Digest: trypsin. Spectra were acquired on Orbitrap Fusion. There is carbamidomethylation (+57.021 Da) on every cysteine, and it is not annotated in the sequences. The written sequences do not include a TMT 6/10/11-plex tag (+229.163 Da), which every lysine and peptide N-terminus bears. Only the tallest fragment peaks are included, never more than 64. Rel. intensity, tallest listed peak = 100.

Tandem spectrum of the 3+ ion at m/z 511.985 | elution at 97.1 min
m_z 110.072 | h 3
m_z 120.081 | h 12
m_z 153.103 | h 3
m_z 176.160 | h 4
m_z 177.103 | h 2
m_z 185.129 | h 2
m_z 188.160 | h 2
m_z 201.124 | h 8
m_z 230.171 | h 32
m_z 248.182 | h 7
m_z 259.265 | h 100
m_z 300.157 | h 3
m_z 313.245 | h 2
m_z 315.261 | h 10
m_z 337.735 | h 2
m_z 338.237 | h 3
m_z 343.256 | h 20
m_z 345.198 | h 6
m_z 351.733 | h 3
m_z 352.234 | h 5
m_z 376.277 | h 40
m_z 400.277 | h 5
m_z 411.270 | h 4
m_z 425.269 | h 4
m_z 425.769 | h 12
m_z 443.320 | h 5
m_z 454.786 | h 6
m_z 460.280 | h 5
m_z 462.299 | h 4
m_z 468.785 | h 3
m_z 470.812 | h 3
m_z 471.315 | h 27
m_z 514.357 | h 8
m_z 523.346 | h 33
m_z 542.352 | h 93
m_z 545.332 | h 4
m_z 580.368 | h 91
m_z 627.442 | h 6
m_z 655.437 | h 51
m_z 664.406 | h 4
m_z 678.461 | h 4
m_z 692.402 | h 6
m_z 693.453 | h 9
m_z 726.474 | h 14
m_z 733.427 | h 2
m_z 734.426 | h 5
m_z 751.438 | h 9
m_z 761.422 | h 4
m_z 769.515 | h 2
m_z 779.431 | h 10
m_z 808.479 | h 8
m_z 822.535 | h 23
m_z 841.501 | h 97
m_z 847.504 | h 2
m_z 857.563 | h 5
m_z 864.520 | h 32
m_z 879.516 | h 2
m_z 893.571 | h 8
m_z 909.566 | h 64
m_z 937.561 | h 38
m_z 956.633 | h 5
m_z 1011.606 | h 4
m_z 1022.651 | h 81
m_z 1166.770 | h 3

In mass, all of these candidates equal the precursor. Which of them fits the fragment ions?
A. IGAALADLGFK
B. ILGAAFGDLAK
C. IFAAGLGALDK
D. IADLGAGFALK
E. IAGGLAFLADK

Selected: A, IGAALADLGFK. The b and y ion matches total 14 for A, 4 for B, 2 for C, 2 for D and 3 for E.

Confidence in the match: near certain
Labelled peaks: 841.501 -> b7, 542.352 -> b4, 580.368 -> y3, 655.437 -> b5, 376.277 -> y1, 523.346 -> y2, 230.171 -> tag ion, 471.315 -> b3, 343.256 -> b1, 726.474 -> b6, 120.081 -> imm F, 315.261 -> a1, 693.453 -> y4, 514.357 -> a4, 808.479 -> y5, 627.442 -> a5, 400.277 -> b2, 443.320 -> a3, 1011.606 -> b9, 300.157 -> int. LAD, 879.516 -> y6, 185.129 -> int. AL